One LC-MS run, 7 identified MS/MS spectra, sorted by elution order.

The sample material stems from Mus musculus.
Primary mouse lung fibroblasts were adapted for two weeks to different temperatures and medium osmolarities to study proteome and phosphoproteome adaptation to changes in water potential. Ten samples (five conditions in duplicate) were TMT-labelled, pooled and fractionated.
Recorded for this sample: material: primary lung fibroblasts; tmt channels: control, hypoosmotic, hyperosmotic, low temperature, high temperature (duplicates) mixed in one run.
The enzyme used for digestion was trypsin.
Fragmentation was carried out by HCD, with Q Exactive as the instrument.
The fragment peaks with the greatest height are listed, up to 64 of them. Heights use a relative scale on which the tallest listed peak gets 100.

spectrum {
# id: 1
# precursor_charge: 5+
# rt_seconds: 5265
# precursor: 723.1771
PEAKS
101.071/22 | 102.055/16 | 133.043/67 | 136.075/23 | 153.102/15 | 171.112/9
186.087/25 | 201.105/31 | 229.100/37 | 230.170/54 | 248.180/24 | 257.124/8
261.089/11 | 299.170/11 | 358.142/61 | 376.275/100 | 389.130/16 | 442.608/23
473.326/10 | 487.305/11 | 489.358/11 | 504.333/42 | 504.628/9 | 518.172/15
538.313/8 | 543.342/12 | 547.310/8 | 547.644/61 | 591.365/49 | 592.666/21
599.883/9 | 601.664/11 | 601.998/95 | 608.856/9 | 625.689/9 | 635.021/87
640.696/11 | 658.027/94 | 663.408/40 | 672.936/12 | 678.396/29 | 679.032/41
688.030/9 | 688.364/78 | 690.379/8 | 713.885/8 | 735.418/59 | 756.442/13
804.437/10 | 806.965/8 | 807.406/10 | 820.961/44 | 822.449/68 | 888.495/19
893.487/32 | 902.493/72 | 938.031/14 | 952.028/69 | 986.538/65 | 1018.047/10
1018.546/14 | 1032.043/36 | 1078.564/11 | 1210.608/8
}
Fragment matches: 376.275 y1 | 504.333 y2 | 591.365 y3 | 678.396 y4 | 735.418 y5 | 822.449 y6 | 893.487 y7 | 1078.564 y9 | 663.408 b5^2 | 442.608 b5^3 | 756.442 b7^2 | 504.628 b7^3 | 820.961 b8^2 | 547.644 b8^3 | 902.493 b9^2 | 601.998 b9^3 | 952.028 b10^2 | 635.021 b10^3 | 1032.043 b11^2 | 688.364 b11^3 | 1210.608 b14^2 | 807.406 b14^3 | 487.305 y2-17 | 804.437 y6-18 | 171.112 LG internal | 186.087 GQ internal | 201.105 PM-28 internal | 229.100 PM internal | 257.124 GQA internal | 261.089 ME internal | 299.170 LGQ internal | 358.142 PME internal | 389.130 C[Carbamidomethyl]PM internal | 518.172 C[Carbamidomethyl]PME internal | 101.071 imm. Q | 102.055 imm. E | 133.043 imm. C(cam) | 136.075 imm. Y | 230.170 intact tag
Likeliest peptide: [TMT6plex]-K[TMT6plex]K[TMT6plex]HEDGEEYVC[Carbamidomethyl]PMELGQASGSSQK[TMT6plex] as its M+1 isotope (99%)
Elemental formula: C143[13C]16H256N36[15N]4O50S2; Calculated monoisotopic mass: 3609.8579 Da; Matched intensity: 76%; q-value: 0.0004; Species: Mus musculus

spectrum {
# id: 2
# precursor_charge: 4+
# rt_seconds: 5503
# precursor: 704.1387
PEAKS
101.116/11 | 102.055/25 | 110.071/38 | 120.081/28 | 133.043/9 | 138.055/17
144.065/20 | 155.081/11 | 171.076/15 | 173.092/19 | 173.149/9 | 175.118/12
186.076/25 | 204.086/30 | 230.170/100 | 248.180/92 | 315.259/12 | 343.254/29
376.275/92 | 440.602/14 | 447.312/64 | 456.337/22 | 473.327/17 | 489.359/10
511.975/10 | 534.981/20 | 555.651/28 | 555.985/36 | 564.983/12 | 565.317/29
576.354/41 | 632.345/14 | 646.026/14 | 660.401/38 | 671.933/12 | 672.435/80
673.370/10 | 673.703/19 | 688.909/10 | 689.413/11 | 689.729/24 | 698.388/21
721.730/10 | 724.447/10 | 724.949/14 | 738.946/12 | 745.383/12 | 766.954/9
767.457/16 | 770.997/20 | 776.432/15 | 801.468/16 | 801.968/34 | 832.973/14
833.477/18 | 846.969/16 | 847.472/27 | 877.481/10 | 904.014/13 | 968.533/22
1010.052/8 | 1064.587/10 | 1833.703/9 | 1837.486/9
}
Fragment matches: 376.275 y1 | 447.312 y2 | 576.354 y3 | 776.432 y5 | 877.481 y6 | 660.401 b5^2 | 440.602 b5^3 | 688.909 b6^2 | 766.954 b8^2 | 846.969 b9^2 | 564.983 b9^3 | 1010.052 b12-17^2 | 102.055 imm. E | 133.043 imm. C(cam) | 230.170 intact tag | 565.317 b9^3 M+1 | 689.413 b6^2 M+1 | 767.457 b8^2 M+1 | 847.472 b9^2 M+1
Likeliest peptide: [TMT6plex]-K[TMT6plex]K[TMT6plex]MEDGVGC[Carbamidomethyl]LETAEEAK[TMT6plex] as its M+2 isotope (99%)
Elemental formula: C109[13C]16H211N25[15N]4O38S2; Calculated monoisotopic mass: 2810.5329 Da; Matched intensity: 37%; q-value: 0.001; Species: Mus musculus

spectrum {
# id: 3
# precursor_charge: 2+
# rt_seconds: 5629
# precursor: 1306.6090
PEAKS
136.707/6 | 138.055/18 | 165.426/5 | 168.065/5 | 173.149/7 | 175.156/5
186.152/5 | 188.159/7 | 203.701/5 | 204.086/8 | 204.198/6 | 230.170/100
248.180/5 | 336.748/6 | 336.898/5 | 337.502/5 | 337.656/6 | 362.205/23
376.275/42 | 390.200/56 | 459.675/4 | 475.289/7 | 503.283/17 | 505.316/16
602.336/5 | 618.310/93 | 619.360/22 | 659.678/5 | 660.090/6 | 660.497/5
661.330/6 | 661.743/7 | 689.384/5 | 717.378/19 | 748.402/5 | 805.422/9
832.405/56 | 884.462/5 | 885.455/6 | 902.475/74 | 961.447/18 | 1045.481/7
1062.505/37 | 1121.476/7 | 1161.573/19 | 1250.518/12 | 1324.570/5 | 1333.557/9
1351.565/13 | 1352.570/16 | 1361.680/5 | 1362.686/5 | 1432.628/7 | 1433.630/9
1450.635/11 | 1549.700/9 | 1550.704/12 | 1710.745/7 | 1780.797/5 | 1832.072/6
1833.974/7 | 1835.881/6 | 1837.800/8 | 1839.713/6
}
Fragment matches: 376.275 y1 | 505.316 y2 | 619.360 y3 | 748.402 y4 | 805.422 y5 | 902.475 y6 | 1062.505 y7 | 1161.573 y8 | 1361.680 y10 | 390.200 b1 | 503.283 b2 | 618.310 b3 | 717.378 b4 | 832.405 b5 | 961.447 b6 | 1121.476 b7 | 1250.518 b8 | 1351.565 b9 | 1450.635 b10 | 1549.700 b11 | 602.336 y3-17 | 884.462 y6-18 | 885.455 y6-17 | 1045.481 y7-17 | 1333.557 b9-18 | 1432.628 b10-18 | 362.205 a1 | 475.289 a2 | 689.384 a4 | 230.170 intact tag | 1352.570 b9 M+1 | 1362.686 y10 M+1 | 1433.630 b10-18 M+1 | 1550.704 b11 M+1
Likeliest peptide: [TMT6plex]-C[Carbamidomethyl]LDVDEC[Carbamidomethyl]ETVVC[Carbamidomethyl]PGENEK[TMT6plex] as its M+1 isotope (99%)
Elemental formula: C101[13C]8H177N25[15N]2O40S3; Calculated monoisotopic mass: 2610.2017 Da; Matched intensity: 80%; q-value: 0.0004; Species: Mus musculus

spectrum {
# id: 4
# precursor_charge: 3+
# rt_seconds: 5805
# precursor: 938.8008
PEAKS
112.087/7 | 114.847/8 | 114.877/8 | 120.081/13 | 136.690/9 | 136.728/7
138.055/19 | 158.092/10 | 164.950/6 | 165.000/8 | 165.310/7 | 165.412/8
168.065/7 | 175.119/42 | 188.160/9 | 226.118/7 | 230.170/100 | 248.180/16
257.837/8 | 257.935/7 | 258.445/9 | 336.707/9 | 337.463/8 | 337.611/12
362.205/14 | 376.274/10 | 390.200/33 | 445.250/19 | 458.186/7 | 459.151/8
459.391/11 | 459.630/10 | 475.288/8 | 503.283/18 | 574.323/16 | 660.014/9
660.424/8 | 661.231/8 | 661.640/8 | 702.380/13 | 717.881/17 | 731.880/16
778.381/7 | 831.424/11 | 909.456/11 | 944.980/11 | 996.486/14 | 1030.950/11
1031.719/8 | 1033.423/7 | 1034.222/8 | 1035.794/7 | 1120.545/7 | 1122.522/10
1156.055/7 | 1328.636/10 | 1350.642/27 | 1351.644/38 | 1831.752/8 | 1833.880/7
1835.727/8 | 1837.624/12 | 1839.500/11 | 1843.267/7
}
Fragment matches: 175.119 y1 | 445.250 y4 | 778.381 y7 | 996.486 y9 | 1350.642 y12 | 390.200 b1 | 503.283 b2 | 574.323 b3 | 702.380 b4 | 831.424 b5 | 731.880 b8^2 | 158.092 y1-17 | 362.205 a1 | 475.288 a2 | 112.087 imm. R-17 | 120.081 imm. F | 230.170 intact tag | 1351.644 y12 M+1
Likeliest peptide: [TMT6plex]-C[Carbamidomethyl]LAQEC[Carbamidomethyl]NK[TMT6plex]PQEAFGFEQAAR as its M+2 isotope (95%) / [TMT6plex]-C[Carbamidomethyl]LAQEC[Carbamidomethyl]NK[TMT6plex]PQ[Deamidated]EAFGFEQAAR as its M+1 isotope (5%)
Either deamidation, or the instrument picked a heavier isotope.
Elemental formula: C115[13C]8H192N32[15N]2O37S2; Calculated monoisotopic mass: 2811.3838 Da; Matched intensity: 49%; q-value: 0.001; Species: Mus musculus

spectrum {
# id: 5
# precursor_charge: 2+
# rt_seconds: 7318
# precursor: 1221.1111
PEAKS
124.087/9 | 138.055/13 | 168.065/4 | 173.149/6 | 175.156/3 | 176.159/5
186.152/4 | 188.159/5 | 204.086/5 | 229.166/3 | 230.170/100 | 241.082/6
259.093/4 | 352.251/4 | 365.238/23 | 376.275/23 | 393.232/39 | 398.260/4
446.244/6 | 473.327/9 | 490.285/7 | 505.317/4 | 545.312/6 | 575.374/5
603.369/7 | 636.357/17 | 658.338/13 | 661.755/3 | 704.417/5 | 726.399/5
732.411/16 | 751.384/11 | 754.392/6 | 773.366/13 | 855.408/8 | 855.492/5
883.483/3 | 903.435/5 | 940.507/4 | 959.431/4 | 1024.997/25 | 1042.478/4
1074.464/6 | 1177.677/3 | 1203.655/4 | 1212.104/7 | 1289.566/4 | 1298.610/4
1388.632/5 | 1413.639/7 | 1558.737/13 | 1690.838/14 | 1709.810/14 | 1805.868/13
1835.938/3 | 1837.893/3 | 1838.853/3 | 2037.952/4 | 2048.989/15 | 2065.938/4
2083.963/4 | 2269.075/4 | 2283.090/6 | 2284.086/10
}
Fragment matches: 376.275 y1 | 505.317 y2 | 636.357 y3 | 751.384 y4 | 1074.464 y6 | 1289.566 y8 | 1709.810 y12 | 855.408 y12^2 | 1838.853 y13 | 2048.989 y15 | 1024.997 y15^2 | 393.232 b1 | 490.285 b2 | 603.369 b3 | 732.411 b4 | 1690.838 b12 | 1805.868 b13 | 903.435 b13^2 | 2065.938 b15 | 365.238 a1 | 575.374 a3 | 704.417 a4 | 2037.952 a15 | 1212.104 prec-18^2 | 230.170 intact tag
Likeliest peptide: [TMT6plex]-YPIEHGIITNWDDMEK[TMT6plex], carrying a sodium ion in place of a proton (+21.982 Da) at an undetermined site (90%)

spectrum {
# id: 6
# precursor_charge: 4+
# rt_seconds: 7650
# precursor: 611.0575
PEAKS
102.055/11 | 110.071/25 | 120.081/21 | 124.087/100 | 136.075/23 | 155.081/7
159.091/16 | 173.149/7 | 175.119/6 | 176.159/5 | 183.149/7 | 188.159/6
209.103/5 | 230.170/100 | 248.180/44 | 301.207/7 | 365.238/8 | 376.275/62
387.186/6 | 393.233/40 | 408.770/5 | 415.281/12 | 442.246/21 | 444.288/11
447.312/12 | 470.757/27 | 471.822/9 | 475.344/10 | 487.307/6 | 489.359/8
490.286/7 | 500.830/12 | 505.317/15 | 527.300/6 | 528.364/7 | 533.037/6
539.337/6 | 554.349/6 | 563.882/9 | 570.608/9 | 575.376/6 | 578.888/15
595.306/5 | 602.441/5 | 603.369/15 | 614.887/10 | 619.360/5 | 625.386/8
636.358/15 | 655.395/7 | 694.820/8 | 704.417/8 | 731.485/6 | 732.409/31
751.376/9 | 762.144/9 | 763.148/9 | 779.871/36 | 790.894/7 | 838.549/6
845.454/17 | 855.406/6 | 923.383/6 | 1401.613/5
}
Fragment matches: 376.275 y1 | 505.317 y2 | 636.358 y3 | 855.406 y12^2 | 570.608 y12^3 | 393.233 b1 | 490.286 b2 | 603.369 b3 | 732.409 b4 | 487.307 y2-18 | 365.238 a1 | 575.376 a3 | 704.417 a4 | 102.055 imm. E | 110.071 imm. H | 136.075 imm. Y | 159.091 imm. W | 230.170 intact tag
Likeliest peptide: [TMT6plex]-YPIEHGIITNWDDMEK[TMT6plex] + a sodium ion in place of a proton (+21.982 Da) (site open) (90%)

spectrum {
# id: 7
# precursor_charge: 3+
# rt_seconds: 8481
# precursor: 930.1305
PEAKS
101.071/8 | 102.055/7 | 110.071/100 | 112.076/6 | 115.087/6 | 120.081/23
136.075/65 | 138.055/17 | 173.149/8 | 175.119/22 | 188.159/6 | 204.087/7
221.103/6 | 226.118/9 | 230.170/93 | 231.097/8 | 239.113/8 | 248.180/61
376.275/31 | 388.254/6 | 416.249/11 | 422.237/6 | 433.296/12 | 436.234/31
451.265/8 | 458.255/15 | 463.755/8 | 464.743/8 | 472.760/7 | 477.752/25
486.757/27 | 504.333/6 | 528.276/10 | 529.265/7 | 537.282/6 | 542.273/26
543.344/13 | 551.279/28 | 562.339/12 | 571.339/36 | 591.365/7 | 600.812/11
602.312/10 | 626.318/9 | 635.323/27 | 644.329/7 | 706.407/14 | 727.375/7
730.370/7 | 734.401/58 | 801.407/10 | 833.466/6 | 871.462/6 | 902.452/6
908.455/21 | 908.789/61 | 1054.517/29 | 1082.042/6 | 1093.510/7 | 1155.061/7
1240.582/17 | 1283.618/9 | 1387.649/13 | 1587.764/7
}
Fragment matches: 175.119 y1 | 451.265 y3 | 727.375 y5 | 1054.517 y8 | 1240.582 y10 | 1387.649 y11 | 1587.764 y13 | 458.255 b3 | 571.339 b4 | 734.401 b5 | 871.462 b6 | 436.234 b6^2 | 486.757 b7^2 | 551.279 b8^2 | 600.812 b9^2 | 644.329 b10^2 | 477.752 b7-18^2 | 542.273 b8-18^2 | 635.323 b10-18^2 | 543.344 a4 | 706.407 a5 | 221.103 HT-18 internal | 231.097 TE internal | 239.113 HT internal | 102.055 imm. E | 110.071 imm. H | 120.081 imm. F | 136.075 imm. Y | 230.170 intact tag
Likeliest peptide: [TMT6plex]-GGNLYHTEVSLFGEPTEFEYLR as its M+1 isotope (99%)
Elemental formula: C125[13C]4H188N29[15N]O39; Calculated monoisotopic mass: 2786.3755 Da; Matched intensity: 63%; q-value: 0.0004; Species: Mus musculus